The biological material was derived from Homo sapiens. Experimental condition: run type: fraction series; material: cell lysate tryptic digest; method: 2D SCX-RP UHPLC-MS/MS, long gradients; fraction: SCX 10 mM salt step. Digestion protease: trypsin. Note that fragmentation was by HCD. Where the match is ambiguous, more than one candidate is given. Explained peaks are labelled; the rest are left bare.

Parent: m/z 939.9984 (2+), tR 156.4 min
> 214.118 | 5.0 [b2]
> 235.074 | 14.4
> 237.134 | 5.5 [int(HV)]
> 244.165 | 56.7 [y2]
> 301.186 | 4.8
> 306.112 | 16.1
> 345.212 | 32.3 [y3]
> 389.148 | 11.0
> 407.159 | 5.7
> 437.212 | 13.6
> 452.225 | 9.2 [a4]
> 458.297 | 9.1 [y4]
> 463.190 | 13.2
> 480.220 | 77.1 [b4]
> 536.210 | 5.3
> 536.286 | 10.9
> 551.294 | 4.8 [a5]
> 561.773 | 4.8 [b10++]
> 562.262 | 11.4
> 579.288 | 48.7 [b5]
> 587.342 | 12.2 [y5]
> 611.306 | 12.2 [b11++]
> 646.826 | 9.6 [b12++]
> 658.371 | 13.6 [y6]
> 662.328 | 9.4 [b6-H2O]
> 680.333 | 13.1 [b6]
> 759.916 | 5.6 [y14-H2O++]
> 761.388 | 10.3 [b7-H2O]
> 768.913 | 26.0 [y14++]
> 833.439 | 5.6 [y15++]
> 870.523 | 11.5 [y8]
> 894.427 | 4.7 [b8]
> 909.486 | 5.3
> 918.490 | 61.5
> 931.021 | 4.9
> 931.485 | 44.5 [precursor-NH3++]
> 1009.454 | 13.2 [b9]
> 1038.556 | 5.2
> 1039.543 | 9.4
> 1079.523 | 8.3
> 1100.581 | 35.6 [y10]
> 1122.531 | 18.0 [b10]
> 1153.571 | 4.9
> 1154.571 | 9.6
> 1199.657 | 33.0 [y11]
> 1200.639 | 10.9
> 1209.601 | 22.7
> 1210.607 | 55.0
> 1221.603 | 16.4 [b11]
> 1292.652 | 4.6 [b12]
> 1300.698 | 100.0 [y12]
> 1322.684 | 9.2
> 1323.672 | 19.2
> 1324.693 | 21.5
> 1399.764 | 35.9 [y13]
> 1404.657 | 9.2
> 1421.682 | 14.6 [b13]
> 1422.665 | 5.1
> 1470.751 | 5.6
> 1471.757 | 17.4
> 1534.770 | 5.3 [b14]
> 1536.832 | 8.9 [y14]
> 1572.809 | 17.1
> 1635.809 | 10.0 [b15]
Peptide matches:
1) [Carbamyl]-GLEHVTVDDLVAEITPK: 99%
PTMs: carbamylation on the N-terminus
Formula: C82H135N21O29
Monoisotopic mass: 1877.9735 Da
Error: +4.7 ppm
Backbone bonds with an ion: 14 of 16
From protein: Transcription and mRNA export factor ENY2 (ENY2, Q9NPA8)
Location: 58-74
Residues whose order the peaks leave open: G1-L2, P16-K17